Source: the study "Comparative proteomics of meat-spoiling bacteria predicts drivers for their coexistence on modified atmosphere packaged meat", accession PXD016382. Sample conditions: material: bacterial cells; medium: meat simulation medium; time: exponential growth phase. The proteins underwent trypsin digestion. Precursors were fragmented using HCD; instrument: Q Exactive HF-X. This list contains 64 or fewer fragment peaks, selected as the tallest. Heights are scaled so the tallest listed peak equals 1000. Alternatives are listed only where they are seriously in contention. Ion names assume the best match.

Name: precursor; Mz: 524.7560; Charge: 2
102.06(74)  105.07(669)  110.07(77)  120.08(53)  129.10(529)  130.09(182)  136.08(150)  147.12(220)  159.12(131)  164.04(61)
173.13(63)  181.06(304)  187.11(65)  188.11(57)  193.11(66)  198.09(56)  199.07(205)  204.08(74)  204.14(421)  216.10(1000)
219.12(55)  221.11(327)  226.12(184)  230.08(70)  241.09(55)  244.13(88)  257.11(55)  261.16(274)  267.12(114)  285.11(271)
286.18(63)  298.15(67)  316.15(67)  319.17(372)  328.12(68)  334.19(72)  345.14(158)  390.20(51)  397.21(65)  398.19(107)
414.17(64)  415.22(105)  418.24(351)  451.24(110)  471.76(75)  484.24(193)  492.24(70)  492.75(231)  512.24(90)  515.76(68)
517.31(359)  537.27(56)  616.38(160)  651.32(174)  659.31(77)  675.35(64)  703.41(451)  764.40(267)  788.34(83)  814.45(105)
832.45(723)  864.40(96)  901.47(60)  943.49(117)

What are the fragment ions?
{"102.06": "immonium E", "110.07": "immonium H", "120.08": "immonium F", "129.10": "y1-H2O+", "130.09": "y1-NH3+", "147.12": "y1+", "221.11": "b2-CH4SO+", "244.13": "y2-NH3+", "257.11": "a2+", "261.16": "y2+", "285.11": "b2+", "334.19": "b3-CH4SO+", "390.20": "y3+", "398.19": "b3+", "451.24": "y7++", "484.24": "a4+", "492.75": "p-CH4SO++", "512.24": "b4+", "537.27": "y4+", "651.32": "y5+", "659.31": "b5+", "764.40": "y6+", "788.34": "b6+", "901.47": "y7+"}

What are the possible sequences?
M(ox)HLNFENK
P(correct): 99%
Also possible: none in contention
Another precursor seems to contribute: SQESVVVDGK, charge 2, m/z 524.28; its peaks: y2+ 204.14, b2+ 216.10, y3+ 319.17, b3+ 345.14, y4+ 418.24, y5+ 517.31, y6+ 616.38, y7+ 703.41, y8+ 832.45